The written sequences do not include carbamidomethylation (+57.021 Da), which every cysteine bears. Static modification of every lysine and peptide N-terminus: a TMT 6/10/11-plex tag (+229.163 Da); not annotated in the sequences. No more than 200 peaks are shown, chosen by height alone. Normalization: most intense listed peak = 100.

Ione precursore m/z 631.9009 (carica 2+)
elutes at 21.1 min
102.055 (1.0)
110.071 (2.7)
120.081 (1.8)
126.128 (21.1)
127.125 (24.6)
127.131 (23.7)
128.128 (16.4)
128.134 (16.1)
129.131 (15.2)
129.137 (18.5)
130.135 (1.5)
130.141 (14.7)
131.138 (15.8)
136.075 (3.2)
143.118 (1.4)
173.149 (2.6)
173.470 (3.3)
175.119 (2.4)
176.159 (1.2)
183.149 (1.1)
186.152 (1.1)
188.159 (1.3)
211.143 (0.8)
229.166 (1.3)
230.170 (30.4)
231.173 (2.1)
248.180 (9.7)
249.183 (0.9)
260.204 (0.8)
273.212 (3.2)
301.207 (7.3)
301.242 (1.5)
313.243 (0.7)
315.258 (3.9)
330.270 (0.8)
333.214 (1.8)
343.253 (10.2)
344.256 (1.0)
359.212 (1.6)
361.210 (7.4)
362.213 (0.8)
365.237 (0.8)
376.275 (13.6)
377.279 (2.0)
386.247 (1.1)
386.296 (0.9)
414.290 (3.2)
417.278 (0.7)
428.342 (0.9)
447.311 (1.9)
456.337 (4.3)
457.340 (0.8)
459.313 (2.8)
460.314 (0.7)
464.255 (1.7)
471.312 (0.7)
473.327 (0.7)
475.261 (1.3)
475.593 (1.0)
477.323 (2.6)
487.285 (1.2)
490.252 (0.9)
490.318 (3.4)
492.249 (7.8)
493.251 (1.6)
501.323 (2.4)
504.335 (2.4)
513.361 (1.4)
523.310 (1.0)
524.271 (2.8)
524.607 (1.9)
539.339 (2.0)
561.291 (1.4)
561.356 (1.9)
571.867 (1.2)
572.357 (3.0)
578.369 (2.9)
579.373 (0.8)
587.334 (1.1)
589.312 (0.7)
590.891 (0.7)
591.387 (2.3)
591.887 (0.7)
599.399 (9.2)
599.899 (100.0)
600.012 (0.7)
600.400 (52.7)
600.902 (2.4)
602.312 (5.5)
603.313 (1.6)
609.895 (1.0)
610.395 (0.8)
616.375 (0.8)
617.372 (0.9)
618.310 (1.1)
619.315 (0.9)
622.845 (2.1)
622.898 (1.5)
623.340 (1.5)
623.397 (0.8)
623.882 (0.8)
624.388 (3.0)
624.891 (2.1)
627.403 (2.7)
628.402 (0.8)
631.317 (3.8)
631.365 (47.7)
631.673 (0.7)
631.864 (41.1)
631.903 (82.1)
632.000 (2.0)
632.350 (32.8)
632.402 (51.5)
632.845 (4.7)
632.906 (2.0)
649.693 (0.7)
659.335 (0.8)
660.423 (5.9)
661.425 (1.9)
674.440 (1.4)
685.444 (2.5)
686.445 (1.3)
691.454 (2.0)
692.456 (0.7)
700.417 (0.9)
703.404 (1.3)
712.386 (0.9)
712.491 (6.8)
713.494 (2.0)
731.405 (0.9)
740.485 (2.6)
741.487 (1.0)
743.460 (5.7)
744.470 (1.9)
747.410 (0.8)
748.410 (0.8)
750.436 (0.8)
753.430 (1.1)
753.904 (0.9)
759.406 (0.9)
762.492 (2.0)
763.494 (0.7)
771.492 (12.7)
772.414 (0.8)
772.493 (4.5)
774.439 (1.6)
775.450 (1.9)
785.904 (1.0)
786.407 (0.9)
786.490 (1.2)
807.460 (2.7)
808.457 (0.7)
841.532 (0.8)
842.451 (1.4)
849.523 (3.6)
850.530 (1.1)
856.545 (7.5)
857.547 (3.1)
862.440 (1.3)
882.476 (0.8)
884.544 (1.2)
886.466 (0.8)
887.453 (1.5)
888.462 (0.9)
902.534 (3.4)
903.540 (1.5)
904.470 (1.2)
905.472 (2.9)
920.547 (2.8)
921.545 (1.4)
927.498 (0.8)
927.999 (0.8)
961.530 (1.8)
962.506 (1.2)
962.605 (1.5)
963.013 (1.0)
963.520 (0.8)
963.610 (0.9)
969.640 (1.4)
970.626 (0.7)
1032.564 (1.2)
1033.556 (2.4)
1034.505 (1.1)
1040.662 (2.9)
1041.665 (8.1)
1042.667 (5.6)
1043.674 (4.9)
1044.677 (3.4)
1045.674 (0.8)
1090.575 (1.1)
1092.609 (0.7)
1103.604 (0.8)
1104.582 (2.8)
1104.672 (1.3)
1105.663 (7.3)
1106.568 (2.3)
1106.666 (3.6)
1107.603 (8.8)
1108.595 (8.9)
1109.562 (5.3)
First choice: ALSALTTK
P(correct): 0.90
Mods: only the fixed ones
Formula: C51[13C]8H105N11[15N]2O16
Calculated monoisotopic mass: 1261.8011 Da
Precursor mass error: -11.0 ppm
Bond coverage: 7 of 7
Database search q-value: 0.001
Source protein: Endoplasmic reticulum junction formation protein lunapark (CTHT_0011300, G0S0U8)
Residues: 20-27
Taxon: Chaetomium thermophilum
Precursor neutral mass: 1261.787 Da
Residues whose order the peaks leave open: none
Peaks accounted for:
* 126.128 = reporter ion
* 127.125 = reporter ion
* 127.131 = reporter ion
* 128.128 = reporter ion
* 128.134 = reporter ion
* 129.131 = reporter ion
* 129.137 = reporter ion
* 130.135 = reporter ion
* 130.141 = reporter ion
* 131.138 = reporter ion
* 230.170 = whole tag
* 231.173 = whole tag iso1
* 273.212 = a1
* 301.207 = b1
* 376.275 = y1
* 377.279 = y1 iso1
* 386.296 = a2
* 414.290 = b2
* 459.313 = y2-H2O
* 460.314 = y2-H2O iso1
* 473.327 = a3
* 477.323 = y2
* 501.323 = b3
* 572.357 = b4
* 578.369 = y3
* 579.373 = y3 iso1
* 622.898 = parent-H2O^2
* 623.397 = parent-H2O^2 iso1
* 631.903 = parent^2
* 632.402 = parent^2 iso1
* 632.906 = parent^2 iso2
* 685.444 = b5
* 686.445 = b5 iso1
* 691.454 = y4
* 692.456 = y4 iso1
* 762.492 = y5
* 763.494 = y5 iso1
* 786.490 = b6
* 849.523 = y6
* 850.530 = y6 iso1
* 962.605 = y7
* 963.610 = y7 iso1

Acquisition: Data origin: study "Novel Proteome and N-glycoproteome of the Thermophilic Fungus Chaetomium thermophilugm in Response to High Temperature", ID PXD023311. Sample organism: Thermochaetoides thermophila. Conditions of this sample: strain: CGMCC 3.17990; material: mycelium; medium: CCM medium; time: 3 days growth; temperature: 30, 50 and 55 °C mixed in one TMT set; fraction: 8. The digest was prepared with trypsin. Fragmentation: HCD; instrument: Q Exactive Plus.